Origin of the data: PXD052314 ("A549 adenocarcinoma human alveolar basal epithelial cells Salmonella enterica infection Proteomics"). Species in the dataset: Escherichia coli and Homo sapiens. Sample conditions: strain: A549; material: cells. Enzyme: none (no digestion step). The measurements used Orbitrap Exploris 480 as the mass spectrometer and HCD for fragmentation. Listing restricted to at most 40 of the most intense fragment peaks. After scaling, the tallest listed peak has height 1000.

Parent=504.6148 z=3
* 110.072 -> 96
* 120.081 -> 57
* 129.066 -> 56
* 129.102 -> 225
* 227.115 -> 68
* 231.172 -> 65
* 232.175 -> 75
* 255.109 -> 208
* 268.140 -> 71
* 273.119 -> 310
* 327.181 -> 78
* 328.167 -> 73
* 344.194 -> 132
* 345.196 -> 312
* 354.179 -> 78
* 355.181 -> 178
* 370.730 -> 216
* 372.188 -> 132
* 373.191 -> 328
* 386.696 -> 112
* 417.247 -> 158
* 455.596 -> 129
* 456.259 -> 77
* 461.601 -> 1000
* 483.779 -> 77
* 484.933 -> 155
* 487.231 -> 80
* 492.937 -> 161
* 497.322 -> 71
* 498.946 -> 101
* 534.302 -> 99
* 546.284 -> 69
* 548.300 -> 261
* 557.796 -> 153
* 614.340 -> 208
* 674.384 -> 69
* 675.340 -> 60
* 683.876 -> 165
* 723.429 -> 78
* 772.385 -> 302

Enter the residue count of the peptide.
The peptide is 13 residues long.

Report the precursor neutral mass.
The value is 1510.823 Da, the product of (m/z − 1.00728) and 3.

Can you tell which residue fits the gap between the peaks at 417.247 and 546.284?
The gap is 129.037, which matches glutamate (E), residue mass 129.043.

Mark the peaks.
  417.247 y3 +LRE
  546.284 y4 +E
  772.385 y6 +PE
  386.696 y6^2
  557.796 y9^2 +VSR
  614.340 y10^2 +I
  129.066 b2 +GA
  497.322 b5 +RIV
  370.730 b7^2 +SR
  483.779 b9^2 +PE
  548.300 b10^2 +E
  683.876 y11-NH3^2
  268.140 b3-NH3
  723.429 b7-NH3
  674.384 b12-NH3^2

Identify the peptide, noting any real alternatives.
GARIVSRPEELRE
Confidence: 99%

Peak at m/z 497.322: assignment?
Ion b5 is the peak at m/z 497.322: the first 5 residues (GARIV), charge 1+.

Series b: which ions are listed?
b2, b5, b7, b9 and b10.

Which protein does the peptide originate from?
T-complex protein 1 subunit gamma (CCT3, P49368, Homo sapiens), residues 328 to 340.